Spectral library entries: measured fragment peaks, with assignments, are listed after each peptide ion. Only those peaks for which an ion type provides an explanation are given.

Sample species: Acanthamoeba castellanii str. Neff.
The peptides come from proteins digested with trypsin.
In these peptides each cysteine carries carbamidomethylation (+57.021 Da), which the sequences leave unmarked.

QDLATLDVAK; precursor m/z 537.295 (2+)
101.071 | 23 a1
129.102 | 66 y1-H2O
130.086 | 27 y1-NH3
147.113 | 46 y1
173.092 | 8 int(AT)
187.144 | 15 int(TL-CO)
200.140 | 8 y2-H2O
201.123 | 15 y2-NH3
215.139 | 8 int(TL)
218.150 | 38 y2
226.082 | 25 b2-H2O
227.066 | 16 b2-NH3
229.118 | 9 int(DL)
244.093 | 30 b2
312.154 | 18 int(TLD-H2O)
317.218 | 28 y3
330.167 | 15 int(TLD)
339.166 | 11 b3-H2O
340.150 | 39 b3-NH3
357.176 | 17 b3
401.201 | 14 int(DLAT)
410.203 | 8 b4-H2O
411.188 | 8 b4-NH3
432.244 | 28 y4
545.332 | 37 y5
646.377 | 100 y6
699.405 | 13 y7-H2O
717.415 | 97 y7
739.363 | 73 b7-H2O
830.499 | 40 y8
838.436 | 25 b8-H2O
945.528 | 20 y9
Chance of being right: 0.99

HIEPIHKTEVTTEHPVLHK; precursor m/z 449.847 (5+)
102.055 | 5 imm E
110.072 | 100 imm H
129.102 | 21 y1-H2O
130.086 | 9 y1-NH3
147.113 | 10 y1
169.133 | 5 int(PV-CO)
197.129 | 4 int(PV)
203.102 | 4 int(TT)
223.156 | 17 a2
231.097 | 4 int(TE)
251.150 | 25 b2
266.161 | 11 y2-H2O
267.109 | 4 int(EH)
284.170 | 8 y2
362.182 | 13 b3-H2O
380.189 | 16 b3
397.255 | 5 y3
447.273 | 5 int(HPVL)
469.206 | 3 int(TTEH)
477.245 | 11 b4
496.323 | 5 y4
562.332 | 3 a5
590.328 | 9 b5
593.380 | 41 y5
700.372 | 3 b18³⁺
727.392 | 5 b6
730.437 | 11 y6
855.478 | 12 b7
942.512 | 5 y8-H2O
956.527 | 5 b8
960.526 | 16 y8
1043.560 | 12 y9-H2O
1057.577 | 5 a9
1061.567 | 26 y9
1067.566 | 6 b9-H2O
1085.576 | 15 b9
1267.684 | 4 b11-H2O
1372.720 | 5 y12-H2O
1515.778 | 7 b13
1637.875 | 10 y14-H2O
1652.840 | 8 b14
1655.883 | 18 y14
Chance of being right: 0.99

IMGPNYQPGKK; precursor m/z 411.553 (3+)
104.053 | 16 imm M
129.102 | 69 y1-H2O
130.087 | 21 y1-NH3
136.076 | 60 imm Y
147.113 | 26 y1
217.137 | 43 a2
269.125 | 15 int(GPN)
283.177 | 25 int(PGK)
429.282 | 100 y4
432.186 | 6 int(GPNY)
486.254 | 6 y9-NH3²⁺
513.246 | 7 b5
540.315 | 13 y5-NH3
557.346 | 73 y5
720.406 | 32 y6
834.456 | 27 y7
931.500 | 39 y8
988.516 | 48 y9
Chance of being right: 0.99

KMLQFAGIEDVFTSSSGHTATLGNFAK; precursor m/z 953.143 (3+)
110.072 | 11 imm H
120.081 | 59 imm F
129.102 | 80 y1-H2O
147.113 | 29 y1
218.150 | 23 y2
242.151 | 16 int(LQ)
365.220 | 13 y3
373.229 | 17 b3
484.261 | 11 b4-NH3
501.289 | 11 b4
536.282 | 30 y5
631.330 | 12 b5-NH3
648.353 | 13 b5
649.367 | 21 y6
719.393 | 30 b6
750.414 | 21 y7
776.414 | 10 b7
821.451 | 35 y8
853.926 | 14 y17-H2O²⁺
889.506 | 25 b8
922.500 | 44 y9
984.961 | 12 y19²⁺
1018.995 | 9 b19²⁺
1059.551 | 30 y10
1116.582 | 18 y11
1133.560 | 71 b10
1203.610 | 46 y12
1232.631 | 48 b11
1290.642 | 48 y13
1356.652 | 13 y26-NH3²⁺
1377.682 | 51 y14
1478.716 | 85 y15
1480.732 | 14 b13
1625.797 | 70 y16
1724.866 | 10 y17
2139.031 | 92 y21
2192.061 | 29 b21-NH3
2209.054 | 81 b21
2339.118 | 9 y23-H2O
2357.147 | 100 y23
2379.157 | 12 b23
2467.198 | 45 y24-H2O
2485.205 | 18 y24
2598.282 | 37 y25
Chance of being right: 0.99

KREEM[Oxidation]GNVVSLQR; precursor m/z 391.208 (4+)
101.072 | 4 imm Q
102.055 | 3 imm E
104.053 | 3 imm M
112.087 | 3 imm R-NH3
158.093 | 1 y1-NH3
173.129 | 7 int(SL-CO)
175.119 | 18 y1
201.124 | 4 int(SL)
286.151 | 8 y2-NH3
303.178 | 12 y2
416.261 | 11 y3
485.286 | 2 y4-H2O
486.269 | 2 y4-NH3
503.294 | 100 y4
543.283 | 2 b4
602.360 | 2 y5
690.318 | 2 b5
797.387 | 12 b7-CH4SO
833.398 | 7 a7
844.361 | 29 b7-NH3
861.392 | 44 b7
932.462 | 56 a8
943.429 | 11 b8-NH3
960.455 | 29 b8
Chance of being right: 0.99

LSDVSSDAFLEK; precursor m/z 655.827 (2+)
102.056 | 14 imm E
120.081 | 44 imm F
129.103 | 79 y1-H2O
130.086 | 28 y1-NH3
147.113 | 61 y1
173.129 | 42 a2
201.124 | 33 b2
258.144 | 30 y2-H2O
298.141 | 31 b3-H2O
316.150 | 51 b3
389.240 | 19 y3
536.305 | 17 y4
607.344 | 14 y5
809.412 | 43 y7
896.433 | 100 y8
995.492 | 47 y9
1110.539 | 60 y10
1197.563 | 54 y11
Chance of being right: 0.99